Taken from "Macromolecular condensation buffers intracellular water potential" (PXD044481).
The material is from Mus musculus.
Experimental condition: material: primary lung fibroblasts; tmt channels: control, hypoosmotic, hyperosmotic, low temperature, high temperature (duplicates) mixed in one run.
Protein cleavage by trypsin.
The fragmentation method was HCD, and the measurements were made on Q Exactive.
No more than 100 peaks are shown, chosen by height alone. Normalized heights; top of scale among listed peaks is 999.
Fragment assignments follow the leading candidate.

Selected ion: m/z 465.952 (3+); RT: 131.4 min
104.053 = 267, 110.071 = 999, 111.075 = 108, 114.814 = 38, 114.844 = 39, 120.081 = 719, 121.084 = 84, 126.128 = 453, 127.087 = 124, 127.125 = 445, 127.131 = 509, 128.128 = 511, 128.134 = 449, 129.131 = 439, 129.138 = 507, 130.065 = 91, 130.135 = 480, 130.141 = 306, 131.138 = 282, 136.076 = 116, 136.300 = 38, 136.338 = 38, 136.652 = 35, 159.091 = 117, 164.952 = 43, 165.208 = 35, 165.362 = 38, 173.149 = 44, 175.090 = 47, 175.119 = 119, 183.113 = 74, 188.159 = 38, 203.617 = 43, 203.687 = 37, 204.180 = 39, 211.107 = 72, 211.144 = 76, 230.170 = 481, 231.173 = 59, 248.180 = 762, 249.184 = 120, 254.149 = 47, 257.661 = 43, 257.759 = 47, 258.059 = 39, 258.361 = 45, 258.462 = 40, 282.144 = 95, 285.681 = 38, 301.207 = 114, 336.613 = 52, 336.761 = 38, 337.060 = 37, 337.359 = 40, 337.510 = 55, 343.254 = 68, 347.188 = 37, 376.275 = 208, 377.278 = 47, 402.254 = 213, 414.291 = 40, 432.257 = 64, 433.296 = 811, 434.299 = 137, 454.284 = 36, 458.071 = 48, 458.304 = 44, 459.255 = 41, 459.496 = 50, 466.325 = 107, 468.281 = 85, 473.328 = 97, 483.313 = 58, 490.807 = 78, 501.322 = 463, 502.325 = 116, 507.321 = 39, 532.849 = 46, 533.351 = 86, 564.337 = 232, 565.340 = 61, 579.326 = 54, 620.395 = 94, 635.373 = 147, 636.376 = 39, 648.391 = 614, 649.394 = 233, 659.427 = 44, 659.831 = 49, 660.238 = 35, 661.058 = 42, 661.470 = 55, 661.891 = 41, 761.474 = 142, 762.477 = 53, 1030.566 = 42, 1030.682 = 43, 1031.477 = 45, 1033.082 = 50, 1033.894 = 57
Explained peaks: 104.053 -> imm M; 120.081 -> imm F; 121.084 -> imm F M+1; 126.128 -> reporter ion; 127.125 -> reporter ion; 127.131 -> reporter ion; 128.128 -> reporter ion; 128.134 -> reporter ion; 129.131 -> reporter ion; 129.138 -> reporter ion; 130.135 -> reporter ion; 130.141 -> reporter ion; 131.138 -> reporter ion; 230.170 -> cleaved tag; 231.173 -> cleaved tag M+1; 301.207 -> b1; 376.275 -> y1; 377.278 -> y1 M+1; 402.254 -> b2; 433.296 -> y2; 434.299 -> y2 M+1; 473.328 -> a3; 483.313 -> b3-H2O; 501.322 -> b3; 502.325 -> b3 M+1; 564.337 -> y3; 565.340 -> y3 M+1; 620.395 -> a4; 635.373 -> y4; 636.376 -> y4 M+1; 648.391 -> b4; 649.394 -> b4 M+1; 761.474 -> b5; 762.477 -> b5 M+1
Call: (+229.16)-ATVFLAMGK(+229.16) - high
Molecular formula: C59[13C]8H112N12[15N]2O15S
Monoisotopic mass: 1394.8361 Da
Explained intensity: 65%
Bonds covered: 8 of 8
Observed mass: 1394.834 Da
Order taken from the database: none